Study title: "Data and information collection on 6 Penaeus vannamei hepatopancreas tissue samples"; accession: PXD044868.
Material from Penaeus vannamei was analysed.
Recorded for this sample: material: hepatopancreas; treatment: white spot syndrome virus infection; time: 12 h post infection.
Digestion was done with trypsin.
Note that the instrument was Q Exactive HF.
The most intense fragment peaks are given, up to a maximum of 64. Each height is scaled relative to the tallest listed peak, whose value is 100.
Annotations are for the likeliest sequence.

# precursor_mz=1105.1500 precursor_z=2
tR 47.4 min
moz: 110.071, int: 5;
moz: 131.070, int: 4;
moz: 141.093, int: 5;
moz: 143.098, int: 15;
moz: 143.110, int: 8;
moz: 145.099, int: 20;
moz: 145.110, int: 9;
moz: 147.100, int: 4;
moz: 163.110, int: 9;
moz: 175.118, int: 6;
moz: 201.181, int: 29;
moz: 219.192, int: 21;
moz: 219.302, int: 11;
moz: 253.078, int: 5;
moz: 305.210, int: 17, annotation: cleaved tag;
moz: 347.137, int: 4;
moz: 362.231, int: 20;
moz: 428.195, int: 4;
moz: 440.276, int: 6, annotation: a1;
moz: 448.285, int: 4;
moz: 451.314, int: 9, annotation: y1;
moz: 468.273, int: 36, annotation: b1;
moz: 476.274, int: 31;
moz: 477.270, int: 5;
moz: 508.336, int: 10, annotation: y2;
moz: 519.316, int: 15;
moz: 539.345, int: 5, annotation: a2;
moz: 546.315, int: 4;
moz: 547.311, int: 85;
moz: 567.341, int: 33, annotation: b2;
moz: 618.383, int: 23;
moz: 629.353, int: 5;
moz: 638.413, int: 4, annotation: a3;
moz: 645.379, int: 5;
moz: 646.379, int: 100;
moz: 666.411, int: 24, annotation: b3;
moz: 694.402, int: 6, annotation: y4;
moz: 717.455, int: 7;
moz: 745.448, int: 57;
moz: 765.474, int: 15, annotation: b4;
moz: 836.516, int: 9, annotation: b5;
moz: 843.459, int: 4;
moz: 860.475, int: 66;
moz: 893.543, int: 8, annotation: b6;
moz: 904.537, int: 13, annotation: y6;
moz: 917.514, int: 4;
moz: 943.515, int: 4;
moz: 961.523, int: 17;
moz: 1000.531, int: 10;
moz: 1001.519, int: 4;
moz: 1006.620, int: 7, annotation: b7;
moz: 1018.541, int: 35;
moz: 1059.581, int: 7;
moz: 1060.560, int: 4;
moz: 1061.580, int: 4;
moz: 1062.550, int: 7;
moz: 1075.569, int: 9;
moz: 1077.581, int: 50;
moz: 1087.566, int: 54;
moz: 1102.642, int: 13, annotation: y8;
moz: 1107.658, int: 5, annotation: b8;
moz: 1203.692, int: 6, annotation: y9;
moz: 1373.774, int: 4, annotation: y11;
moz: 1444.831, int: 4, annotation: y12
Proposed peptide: [+304.2054]-YVVVAGITPTPLGEGK[+304.2054]
Conf.: high
PTMs: an iTRAQ 8-plex tag on the N-terminus and an iTRAQ 8-plex tag on K16 | Molecular formula: C88[13C]14H169N23[15N]2O28 | Calculated monoisotopic mass: 2208.2979 Da | Backbone bonds with an ion: 12 of 15 | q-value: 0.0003 | Neutral mass: 2208.285 Da | Residues whose order the peaks leave open: P9-T10, P11-L12, G13-E14